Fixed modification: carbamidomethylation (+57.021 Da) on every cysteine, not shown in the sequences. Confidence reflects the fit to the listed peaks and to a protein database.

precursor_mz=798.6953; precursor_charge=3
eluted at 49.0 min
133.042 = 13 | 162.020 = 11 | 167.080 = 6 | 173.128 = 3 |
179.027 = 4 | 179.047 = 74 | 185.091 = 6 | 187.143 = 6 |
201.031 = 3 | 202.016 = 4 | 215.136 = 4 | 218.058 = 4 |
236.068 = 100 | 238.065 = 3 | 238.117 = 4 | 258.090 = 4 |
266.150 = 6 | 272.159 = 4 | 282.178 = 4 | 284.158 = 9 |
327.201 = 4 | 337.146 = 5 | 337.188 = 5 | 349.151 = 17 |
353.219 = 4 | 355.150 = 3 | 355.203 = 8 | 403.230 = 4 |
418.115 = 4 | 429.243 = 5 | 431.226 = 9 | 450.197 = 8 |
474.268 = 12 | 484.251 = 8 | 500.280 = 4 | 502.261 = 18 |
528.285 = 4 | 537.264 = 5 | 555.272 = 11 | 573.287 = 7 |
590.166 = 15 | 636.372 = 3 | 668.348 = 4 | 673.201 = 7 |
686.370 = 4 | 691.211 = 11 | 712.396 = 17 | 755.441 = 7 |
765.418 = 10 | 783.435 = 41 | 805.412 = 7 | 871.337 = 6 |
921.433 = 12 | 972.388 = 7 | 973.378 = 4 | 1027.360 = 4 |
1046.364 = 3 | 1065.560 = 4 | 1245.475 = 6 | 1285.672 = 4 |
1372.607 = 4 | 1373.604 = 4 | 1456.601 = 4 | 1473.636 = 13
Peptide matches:
1. APSVFPLAPCCGDTPSSTVTLGC, 90%
Elemental formula: C101H160N26O35S3
Bonds covered: 8 of 22
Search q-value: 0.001
Cleavage: one end was not made by the enzyme
Order not fixed by the main ion series: A1-F5, P6-L7, P9-T14, P15-V19
Peak assignments: y2 (236.068), y1 (179.047), b8 (783.435), b5 (502.261), b7 (712.396), y3 (349.151), int(PCCGD) (590.166), b14 (1473.636), immonium C(cam) (133.042), a5 (474.268), y9 (921.433), int(PCCGDT) (691.211), b8-18 (765.418), int(PSVF) (431.226), int(PSV) (284.158), y4 (450.197), b5-18 (484.251), a8 (755.441), int(PS) (185.091), int(TL-28) (187.143), int(PSV-18) (266.150), int(PS-18) (167.080), b4-18 (337.188), int(FPLA) (429.243), y2-18 (218.058), int(TL) (215.136), int(PCC) (418.115), int(PLA) (282.178), b3-18 (238.117), int(PC) (258.090), int(TLG) (272.159)

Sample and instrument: Enzyme: trypsin. The peptide ions were fragmented by HCD; the mass spectrometer was Orbitrap Exploris 480.